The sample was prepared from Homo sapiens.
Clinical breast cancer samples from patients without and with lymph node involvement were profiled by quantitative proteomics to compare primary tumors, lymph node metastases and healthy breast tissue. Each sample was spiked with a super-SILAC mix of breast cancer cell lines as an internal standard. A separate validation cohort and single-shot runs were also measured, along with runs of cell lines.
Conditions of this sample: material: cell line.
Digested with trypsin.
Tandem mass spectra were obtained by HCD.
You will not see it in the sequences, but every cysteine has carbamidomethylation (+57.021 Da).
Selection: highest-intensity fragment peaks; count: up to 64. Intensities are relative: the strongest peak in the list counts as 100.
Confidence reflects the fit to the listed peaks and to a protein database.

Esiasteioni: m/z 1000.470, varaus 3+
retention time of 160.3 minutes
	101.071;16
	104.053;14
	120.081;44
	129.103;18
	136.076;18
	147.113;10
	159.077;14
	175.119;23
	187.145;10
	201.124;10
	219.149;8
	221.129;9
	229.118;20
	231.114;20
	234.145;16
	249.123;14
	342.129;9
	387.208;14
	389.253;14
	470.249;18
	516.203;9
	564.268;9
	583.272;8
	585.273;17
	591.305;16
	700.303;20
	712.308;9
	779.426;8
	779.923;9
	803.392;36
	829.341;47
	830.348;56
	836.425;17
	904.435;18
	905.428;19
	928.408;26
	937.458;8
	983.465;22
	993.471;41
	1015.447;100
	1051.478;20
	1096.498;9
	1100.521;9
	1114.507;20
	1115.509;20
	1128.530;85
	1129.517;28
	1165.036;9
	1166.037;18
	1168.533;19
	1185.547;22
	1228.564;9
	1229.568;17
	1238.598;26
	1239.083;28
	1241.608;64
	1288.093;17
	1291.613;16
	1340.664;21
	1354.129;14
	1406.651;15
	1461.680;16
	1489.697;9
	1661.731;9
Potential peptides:
#1 LGTPDEQLEMANCQAVILSVEDDTGHR selected as M+1 (confidence 90%)
PTMs: only the fixed ones; Molecular formula: C123H200N36O47S2; Calculated mass: 2997.3808 Da; Backbone bonds with an ion: 14 of 26; Protein's organism: Homo sapiens
Fragment ions: Q immonium = 101.071, M immonium = 104.053, GT internal = 159.077, y1 = 175.119, LS internal = 201.124, VE internal = 229.118, PDE internal = 342.129, y4 = 470.249, PDEQL internal = 583.272, y5 = 585.273, y6 = 700.303, PDEQLE internal = 712.308, y7 = 829.341, y7 M+1 = 830.348, b8-H2O = 836.425, y8 = 928.408, b9 = 983.465, y9 = 1015.447, b10-H2O = 1096.498, b10 = 1114.507, b10 M+1 = 1115.509, y10 = 1128.530, y20^2+ = 1129.517, b11-NH3 = 1168.533, b11 = 1185.547, y11 = 1241.608, y12 = 1340.664